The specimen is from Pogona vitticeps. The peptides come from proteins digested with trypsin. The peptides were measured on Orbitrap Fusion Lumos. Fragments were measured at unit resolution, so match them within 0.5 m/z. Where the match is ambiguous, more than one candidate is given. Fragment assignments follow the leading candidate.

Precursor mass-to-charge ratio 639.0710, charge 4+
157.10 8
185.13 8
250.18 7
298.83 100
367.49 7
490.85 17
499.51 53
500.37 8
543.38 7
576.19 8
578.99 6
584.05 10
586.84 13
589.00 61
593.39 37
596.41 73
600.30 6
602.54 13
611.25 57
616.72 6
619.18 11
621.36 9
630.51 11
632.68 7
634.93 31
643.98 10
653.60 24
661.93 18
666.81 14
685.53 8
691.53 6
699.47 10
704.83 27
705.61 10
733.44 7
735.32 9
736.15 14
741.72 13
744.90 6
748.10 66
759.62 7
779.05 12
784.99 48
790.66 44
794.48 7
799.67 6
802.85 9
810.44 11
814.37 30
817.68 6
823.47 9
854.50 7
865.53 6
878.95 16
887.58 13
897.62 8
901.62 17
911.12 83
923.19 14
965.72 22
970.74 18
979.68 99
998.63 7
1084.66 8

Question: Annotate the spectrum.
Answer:
185.13: b2
250.18: y5^2+
298.83: y6^2+
367.49: y7^2+
499.51: y5
500.37: y5 isotope
576.19: y16^3+
586.84: y12^2+
596.41: y6
611.25: b10^2+
634.93: p-H2O^4+
653.60: b17^3+
661.93: y18^3+
666.81: y13^2+
691.53: b11^2+
704.83: y19^3+
733.44: y7
735.32: b12^2+ or y14^2+
748.10: y20^3+
790.66: y21^3+ or y15-H2O^2+
799.67: y15^2+
810.44: b7-H2O
814.37: y22^3+
854.50: y16-H2O^2+
901.62: y9
911.12: b16^2+
970.74: b17-H2O^2+
979.68: b17^2+
998.63: y10
1084.66: b9

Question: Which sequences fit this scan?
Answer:
* LAQEEEQKKHC[Carbamidomethyl]SSPPAHPPGVAR	99%

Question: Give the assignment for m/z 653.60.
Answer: Assignment for m/z 653.60: b17^3+, i.e. the first 17 residues (LAQEEEQKKHCSSPPAH), charge 3+.

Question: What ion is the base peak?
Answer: The ion at m/z 298.83 is y6^2+, corresponding to the last 6 residues (PPGVAR), charge 2+.

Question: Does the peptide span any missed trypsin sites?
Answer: 2: after K8 and K9.

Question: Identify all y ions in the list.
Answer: y5, y6, y7, y9, y10, y12, y13, y15, y16, y18, y19, y20 and y22.